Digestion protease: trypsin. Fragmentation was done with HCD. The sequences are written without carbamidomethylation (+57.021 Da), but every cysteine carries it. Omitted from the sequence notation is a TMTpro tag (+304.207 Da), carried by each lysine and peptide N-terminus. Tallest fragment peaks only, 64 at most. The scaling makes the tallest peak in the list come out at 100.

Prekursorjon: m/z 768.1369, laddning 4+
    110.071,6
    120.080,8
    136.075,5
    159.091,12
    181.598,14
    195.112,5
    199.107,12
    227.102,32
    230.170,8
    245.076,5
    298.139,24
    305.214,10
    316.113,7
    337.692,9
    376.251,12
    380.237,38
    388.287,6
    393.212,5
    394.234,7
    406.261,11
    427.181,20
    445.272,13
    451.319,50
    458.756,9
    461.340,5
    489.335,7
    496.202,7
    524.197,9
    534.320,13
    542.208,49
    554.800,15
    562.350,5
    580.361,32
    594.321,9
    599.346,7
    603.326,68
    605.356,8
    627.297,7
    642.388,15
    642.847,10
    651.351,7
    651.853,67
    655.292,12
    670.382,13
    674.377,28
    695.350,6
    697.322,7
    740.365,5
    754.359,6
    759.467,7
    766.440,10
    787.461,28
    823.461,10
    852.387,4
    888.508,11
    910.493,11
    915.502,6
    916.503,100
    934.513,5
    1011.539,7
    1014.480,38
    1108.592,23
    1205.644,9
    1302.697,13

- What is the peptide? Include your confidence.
  TQAS[+79.9663]LEPEAEDLVPPPTSGWEK (confidence 0.99)

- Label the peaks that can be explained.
  immonium W	159.091
PP internal	195.112
PT internal	199.107
EP internal	227.102
ED internal	245.076
PEA internal	298.139
whole tag	305.214
AED internal	316.113
PPPT internal	393.212
b1	406.261
EPEA internal	427.181
y1	451.319
b2	534.320
PEAED internal	542.208
y7(2+)	554.800
y2-H2O	562.350
y2	580.361
y8-H2O(2+)	594.321
y8(2+)	603.326
b3	605.356
y9-H2O(2+)	642.847
y9(2+)	651.853
PEAEDL internal	655.292
b4-H3PO4	674.377
y3	766.440
b5-H3PO4	787.461
y4	823.461
y5	910.493
b6-H3PO4	916.503
y6	1011.539
b6	1014.480
y7	1108.592
y8	1205.644
y9	1302.697